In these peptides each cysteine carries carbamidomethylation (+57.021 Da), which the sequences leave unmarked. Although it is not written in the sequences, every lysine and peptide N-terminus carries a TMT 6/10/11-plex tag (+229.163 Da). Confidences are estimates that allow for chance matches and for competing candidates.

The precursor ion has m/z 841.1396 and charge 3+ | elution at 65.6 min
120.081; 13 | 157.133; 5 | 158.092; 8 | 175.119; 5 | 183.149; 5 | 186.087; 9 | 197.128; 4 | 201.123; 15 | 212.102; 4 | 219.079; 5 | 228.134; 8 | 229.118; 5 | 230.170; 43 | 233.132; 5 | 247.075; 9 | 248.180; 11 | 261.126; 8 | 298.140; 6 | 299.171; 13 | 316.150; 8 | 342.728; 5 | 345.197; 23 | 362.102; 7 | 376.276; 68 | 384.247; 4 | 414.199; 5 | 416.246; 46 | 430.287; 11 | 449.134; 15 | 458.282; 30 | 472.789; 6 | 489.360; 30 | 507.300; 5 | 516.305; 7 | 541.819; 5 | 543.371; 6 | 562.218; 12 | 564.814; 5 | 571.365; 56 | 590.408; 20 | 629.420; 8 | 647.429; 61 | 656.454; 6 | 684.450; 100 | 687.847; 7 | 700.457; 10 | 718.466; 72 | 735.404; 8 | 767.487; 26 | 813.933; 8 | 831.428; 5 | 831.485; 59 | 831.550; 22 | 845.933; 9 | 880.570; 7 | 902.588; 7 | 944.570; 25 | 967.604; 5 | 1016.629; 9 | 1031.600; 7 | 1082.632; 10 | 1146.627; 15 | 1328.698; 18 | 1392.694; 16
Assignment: DILLM[Oxidation]LSDMDINAIAGTLK - 99%
Mods: oxidation on M5; Formula: C105[13C]8H195N23[15N]2O34S2; Theoretical neutral mass: 2520.3949 Da; Bonds covered: 17 of 18; Protein match: Active breakpoint cluster region-related protein (Abr, A0A0G2JTR4); Location: 704-722; Protein's organism: Rattus norvegicus; Measured neutral mass: 2520.397 Da; Residues whose order the peaks leave open: M9-D10
Annotated peaks:
120.081; 13 = ? | 157.133; 5 = ? | 158.092; 8 = int. NA-CO | 175.119; 5 = ? | 183.149; 5 = ? | 186.087; 9 = int. NA | 197.128; 4 = ? | 201.123; 15 = int. LS | 212.102; 4 = ? | 219.079; 5 = int. DM-CO | 228.134; 8 = int. IN | 229.118; 5 = int. DI | 230.170; 43 = tag ion | 233.132; 5 = int. LM[Oxidation]-CO | 247.075; 9 = int. DM | 248.180; 11 = ? | 261.126; 8 = int. LM[Oxidation] | 298.140; 6 = int. LSD-H2O | 299.171; 13 = int. INA | 316.150; 8 = int. LSD | 342.728; 5 = ? | 345.197; 23 = b1+ | 362.102; 7 = int. DMD | 376.276; 68 = y1+ | 384.247; 4 = ? | 414.199; 5 = int. DINA | 416.246; 46 = ? | 430.287; 11 = a2+ | 449.134; 15 = int. SDMD | 458.282; 30 = b2+ | 472.789; 6 = ? | 489.360; 30 = y2+ | 507.300; 5 = ? | 516.305; 7 = ? | 541.819; 5 = ? | 543.371; 6 = a3+ | 562.218; 12 = ? | 564.814; 5 = ? | 571.365; 56 = b3+ | 590.408; 20 = y3+ | 629.420; 8 = y4-H2O+ | 647.429; 61 = y4+ | 656.454; 6 = a4+ | 684.450; 100 = b4+ | 687.847; 7 = ? | 700.457; 10 = y5-H2O+ | 718.466; 72 = y5+ | 735.404; 8 = ? | 767.487; 26 = b5-CH4SO+ | 813.933; 8 = ? | 831.428; 5 = ? | 831.485; 59 = b5+ | 831.550; 22 = y6+ | 845.933; 9 = ? | 880.570; 7 = b6-CH4SO+ | 902.588; 7 = y7+ | 944.570; 25 = b6+ | 967.604; 5 = b7-CH4SO+ | 1016.629; 9 = y8+ | 1031.600; 7 = b7+ | 1082.632; 10 = b8-CH4SO+ | 1146.627; 15 = b8+ | 1328.698; 18 = b10-CH4SO+ | 1392.694; 16 = b10+

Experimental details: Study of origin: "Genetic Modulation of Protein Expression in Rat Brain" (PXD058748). Organism: Rattus norvegicus. Conditions of this sample: material: whole brain. Enzyme used for proteolysis: trypsin. MS instrument: Orbitrap Fusion | fragmentation: HCD.